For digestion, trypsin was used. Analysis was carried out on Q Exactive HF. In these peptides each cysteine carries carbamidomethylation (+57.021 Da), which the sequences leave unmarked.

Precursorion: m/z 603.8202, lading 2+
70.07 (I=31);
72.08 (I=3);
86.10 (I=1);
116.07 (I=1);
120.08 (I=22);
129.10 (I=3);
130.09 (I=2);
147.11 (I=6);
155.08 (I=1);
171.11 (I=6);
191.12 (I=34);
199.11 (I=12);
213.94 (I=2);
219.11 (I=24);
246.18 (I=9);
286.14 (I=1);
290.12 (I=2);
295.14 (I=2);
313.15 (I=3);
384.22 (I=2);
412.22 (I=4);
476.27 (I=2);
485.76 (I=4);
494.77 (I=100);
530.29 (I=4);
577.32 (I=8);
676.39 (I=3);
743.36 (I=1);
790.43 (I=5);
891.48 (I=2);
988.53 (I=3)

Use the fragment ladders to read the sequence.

Charge 2+ and m/z 603.8202 put the neutral mass of the precursor at 1205.626 Da.

Reading the y ions from the C-terminus, with water plus a proton (19.018) as the start:
y1 147.11: +128.09 = K
y2 246.18: +99.07 = V
y4 476.27: +230.09 = a gap that fits E + T, or M + V (order open)
y5 577.32: +101.05 = T
y6 676.39: +99.07 = V
y7 790.43: +114.04 = N
y8 891.48: +101.05 = T
y9 988.53: +97.05 = P
Between the last y ion and the whole peptide (MH+): 218.10 = a gap that fits A + F (order open)

Combined: <gap 218.10>PTNVT<gap 230.09>VK. These steps give only the mass of each gap.

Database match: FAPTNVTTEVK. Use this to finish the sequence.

FA accounts for the 218.10 gap (calc. 218.106).
TE accounts for the 230.09 gap (calc. 230.090).
Whole peptide: calculated 1205.629 Da, measured 1205.626.

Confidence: confident
Peak labels: y9++ = 494.77 | a2 = 191.12 | imm. P = 70.07 | b2 = 219.11 | imm. F = 120.08 | int(PT) = 199.11 | y2 = 246.18 | y5 = 577.32 | int(PT-CO) = 171.11 | y1 = 147.11 | y7 = 790.43 | y9-H2O++ = 485.76 | y10++ = 530.29 | int(PTNV) = 412.22 | int(PTN) = 313.15 | y1-H2O = 129.10 | imm. V = 72.08 | y6 = 676.39 | y9 = 988.53 | y4 = 476.27 | y8 = 891.48 | int(PTN-H2O) = 295.14 | y1-NH3 = 130.09